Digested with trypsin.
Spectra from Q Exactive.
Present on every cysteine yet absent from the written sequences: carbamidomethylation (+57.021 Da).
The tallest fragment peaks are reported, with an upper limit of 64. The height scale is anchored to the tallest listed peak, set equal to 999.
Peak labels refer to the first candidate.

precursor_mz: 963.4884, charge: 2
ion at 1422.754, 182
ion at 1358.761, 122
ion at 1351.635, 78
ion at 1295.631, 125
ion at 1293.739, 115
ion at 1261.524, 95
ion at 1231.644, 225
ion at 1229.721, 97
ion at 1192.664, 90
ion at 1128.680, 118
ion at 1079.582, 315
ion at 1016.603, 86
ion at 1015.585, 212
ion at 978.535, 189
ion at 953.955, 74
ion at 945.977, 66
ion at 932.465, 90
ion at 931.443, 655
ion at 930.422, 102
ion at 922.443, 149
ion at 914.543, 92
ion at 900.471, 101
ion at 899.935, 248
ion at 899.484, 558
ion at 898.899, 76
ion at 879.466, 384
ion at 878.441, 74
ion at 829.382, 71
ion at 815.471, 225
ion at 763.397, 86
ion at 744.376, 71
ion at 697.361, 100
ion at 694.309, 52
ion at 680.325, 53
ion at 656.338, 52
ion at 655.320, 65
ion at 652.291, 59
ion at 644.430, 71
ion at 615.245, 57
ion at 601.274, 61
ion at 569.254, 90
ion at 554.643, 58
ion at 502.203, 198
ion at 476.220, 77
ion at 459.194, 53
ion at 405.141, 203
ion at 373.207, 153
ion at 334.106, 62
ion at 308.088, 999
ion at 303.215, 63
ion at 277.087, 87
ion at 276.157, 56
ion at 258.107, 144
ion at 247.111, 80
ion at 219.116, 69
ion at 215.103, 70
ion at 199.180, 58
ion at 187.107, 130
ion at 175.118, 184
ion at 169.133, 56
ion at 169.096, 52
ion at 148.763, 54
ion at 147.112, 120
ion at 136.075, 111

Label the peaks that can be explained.
147.112 -> y1, 303.215 -> y2, 879.466 -> y8, 978.535 -> y9, 1079.582 -> y10, 1192.664 -> y11, 1422.754 -> y13, 258.107 -> b3, 405.141 -> b4, 815.471 -> y8-CH4SO, 1015.585 -> y10-CH4SO, 1229.721 -> y12-CH4SO, 1358.761 -> y13-CH4SO, 569.254 -> b6-CH4SO, 615.245 -> b6-H2O, 930.422 -> b9-H2O, 334.106 -> int GEM[Oxidation]

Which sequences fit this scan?
* AGEM[Oxidation]VETLTVGGTTM[Oxidation]IRK: 99%

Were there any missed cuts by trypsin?
It contains 1, located after R17.